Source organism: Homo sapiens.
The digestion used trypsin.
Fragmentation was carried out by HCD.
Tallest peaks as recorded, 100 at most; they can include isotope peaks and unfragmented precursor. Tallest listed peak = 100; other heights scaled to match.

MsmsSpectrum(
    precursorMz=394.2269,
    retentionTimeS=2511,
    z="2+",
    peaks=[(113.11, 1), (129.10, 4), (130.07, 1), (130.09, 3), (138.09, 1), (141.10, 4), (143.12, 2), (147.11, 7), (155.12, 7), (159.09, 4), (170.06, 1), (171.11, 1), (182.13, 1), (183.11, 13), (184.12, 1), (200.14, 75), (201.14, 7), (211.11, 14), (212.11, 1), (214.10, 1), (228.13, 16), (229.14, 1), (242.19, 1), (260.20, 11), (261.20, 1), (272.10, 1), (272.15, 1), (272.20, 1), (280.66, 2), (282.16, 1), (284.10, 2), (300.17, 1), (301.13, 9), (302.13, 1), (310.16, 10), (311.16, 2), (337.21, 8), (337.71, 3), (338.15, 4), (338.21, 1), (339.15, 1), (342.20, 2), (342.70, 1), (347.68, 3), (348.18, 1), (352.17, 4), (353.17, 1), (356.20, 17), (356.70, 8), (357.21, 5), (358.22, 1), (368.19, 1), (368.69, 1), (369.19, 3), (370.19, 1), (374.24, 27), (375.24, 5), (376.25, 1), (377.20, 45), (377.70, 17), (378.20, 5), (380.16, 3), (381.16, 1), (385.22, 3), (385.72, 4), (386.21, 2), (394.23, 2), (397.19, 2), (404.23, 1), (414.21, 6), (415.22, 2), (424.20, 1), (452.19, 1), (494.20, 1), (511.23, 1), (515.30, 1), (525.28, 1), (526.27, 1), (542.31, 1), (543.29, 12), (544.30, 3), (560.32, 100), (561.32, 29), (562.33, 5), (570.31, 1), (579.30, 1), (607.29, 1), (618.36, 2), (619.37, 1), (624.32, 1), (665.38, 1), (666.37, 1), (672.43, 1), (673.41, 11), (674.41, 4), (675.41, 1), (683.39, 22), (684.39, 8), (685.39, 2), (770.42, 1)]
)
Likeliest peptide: NLWNLK
ID confidence: 99%
Chemical formula: C37H58N10O9 | Explained intensity: 65% | Backbone bonds with an ion: 5 of 5 | Protein match: Signal transducer and activator of transcription 5A (STAT5A, P42229) | Position in protein: 639-644 | Taxon: Homo sapiens | Measured neutral mass: 786.439 Da
Peak assignments:
y1+	147.11
y2+	260.20
y3+	374.24
y4+	560.32
y4++	280.66
y5+	673.41
y5++	337.21
b2+	228.13
b3+	414.21
y1-H2O+	129.10
y1-NH3+	130.09
y2-H2O+	242.19
y3-NH3+	357.21
y4-H2O+	542.31
y4-NH3+	543.29
y4-NH3++	272.15
b2-NH3+	211.11
b3-NH3+	397.19
b4-NH3+	511.23
b5-NH3+	624.32
a2+	200.14
parent-H2O++	385.22
parent-NH3++	385.72
parent++	394.23
LW internal	300.17
WN internal	301.13
W immonium	159.09
a2+ isotope	201.14
b2-NH3+ isotope	212.11
b2+ isotope	229.14
y2+ isotope	261.20
WN internal isotope	302.13
y5++ isotope	337.71
y5++ 2nd isotope	338.21
y3-NH3+ isotope	358.22
y3+ isotope	375.24
y3+ 2nd isotope	376.25
parent-NH3++ isotope	386.21
b3+ isotope	415.22
y4-NH3+ isotope	544.30
y4+ isotope	561.32
y4+ 2nd isotope	562.33
y5+ isotope	674.41
y5+ 2nd isotope	675.41